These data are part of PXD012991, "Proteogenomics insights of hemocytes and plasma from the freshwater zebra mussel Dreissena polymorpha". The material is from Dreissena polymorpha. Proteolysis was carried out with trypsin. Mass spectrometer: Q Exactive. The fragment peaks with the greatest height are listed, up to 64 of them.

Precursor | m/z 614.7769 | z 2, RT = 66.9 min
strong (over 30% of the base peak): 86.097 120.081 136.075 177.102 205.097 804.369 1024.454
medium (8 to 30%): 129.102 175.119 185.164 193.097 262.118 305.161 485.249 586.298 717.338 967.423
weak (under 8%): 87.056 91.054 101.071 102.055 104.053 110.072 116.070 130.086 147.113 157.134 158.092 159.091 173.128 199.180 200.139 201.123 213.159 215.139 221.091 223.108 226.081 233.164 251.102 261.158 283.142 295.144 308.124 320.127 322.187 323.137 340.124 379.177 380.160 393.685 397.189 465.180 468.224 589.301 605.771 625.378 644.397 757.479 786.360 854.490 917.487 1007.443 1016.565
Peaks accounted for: 175.119 y1; 322.187 y2; 485.249 y3; 586.298 y4; 717.338 y5; 804.369 y6; 1024.454 y8; 205.097 b2; 262.118 b3; 158.092 y1-17; 305.161 y2-17; 468.224 y3-17; 786.360 y6-18; 393.685 y6-18^2; 177.102 a2; 605.771 parent-18^2; 193.097 int GY-28; 221.091 int GY; 223.108 int YS-28; 251.102 int YS; 308.124 int GYS; 320.127 int SMT; 104.053 imm M; 120.081 imm F; 136.075 imm Y
Leading candidate: GFGYSMTYFR 0.99
Modifications: none | Theoretical neutral mass: 1227.5383 Da | Precursor mass error: +0.8 ppm | Explained intensity: 72% | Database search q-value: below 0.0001 | Protein match: Fibrinogen C-terminal domain-containing protein (DPMN_129873, A0A9D4H9W5) | Location: 106-115 | Neutral mass: 1227.539 Da | Order not shown by the fragments: G1-F2